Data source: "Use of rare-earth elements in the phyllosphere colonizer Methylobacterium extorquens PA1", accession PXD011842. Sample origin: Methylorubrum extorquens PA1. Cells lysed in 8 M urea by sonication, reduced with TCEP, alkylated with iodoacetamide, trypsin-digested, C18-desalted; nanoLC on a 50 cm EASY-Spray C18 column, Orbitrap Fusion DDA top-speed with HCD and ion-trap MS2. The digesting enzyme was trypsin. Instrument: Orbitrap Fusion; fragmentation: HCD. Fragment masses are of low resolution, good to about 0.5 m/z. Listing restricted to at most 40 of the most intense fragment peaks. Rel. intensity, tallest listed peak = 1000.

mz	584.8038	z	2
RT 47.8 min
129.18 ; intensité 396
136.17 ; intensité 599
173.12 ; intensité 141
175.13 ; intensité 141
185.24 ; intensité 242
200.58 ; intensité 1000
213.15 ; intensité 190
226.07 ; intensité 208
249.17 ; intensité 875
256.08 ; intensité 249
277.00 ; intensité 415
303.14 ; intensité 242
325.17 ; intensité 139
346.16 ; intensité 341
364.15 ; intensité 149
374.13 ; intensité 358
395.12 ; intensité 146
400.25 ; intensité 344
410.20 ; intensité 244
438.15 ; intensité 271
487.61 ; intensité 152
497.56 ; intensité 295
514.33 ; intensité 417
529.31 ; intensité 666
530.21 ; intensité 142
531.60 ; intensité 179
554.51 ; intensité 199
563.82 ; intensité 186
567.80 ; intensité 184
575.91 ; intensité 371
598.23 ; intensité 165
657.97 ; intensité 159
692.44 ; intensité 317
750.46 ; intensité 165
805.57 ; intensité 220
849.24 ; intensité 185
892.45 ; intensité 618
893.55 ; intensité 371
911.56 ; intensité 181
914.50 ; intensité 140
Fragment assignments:
- y(1) +R, 175.13
- y(2) +Q, 303.14
- y(4) +PE, 529.31
- y(5) +Y, 692.44
- y(6) +L, 805.57
- y(7) +S, 892.45
- b(2) +IY, 277.00
- b(3) +S, 364.15
- b(3)-H2O, 346.16
- a(2), 249.17
- precursor-H2O²⁺, 575.91
- imm Y, 136.17
- y(4) 13C, 530.21
- y(7) 13C, 893.55
Plausible peptides:
  IYSLYPEQR | very strong
Elemental formula: C54H81N13O16 | Precursor error: +0.5 ppm | Intensity explained: 46% | Cleavages seen: 6 of 8 | Observed mass: 1167.593 Da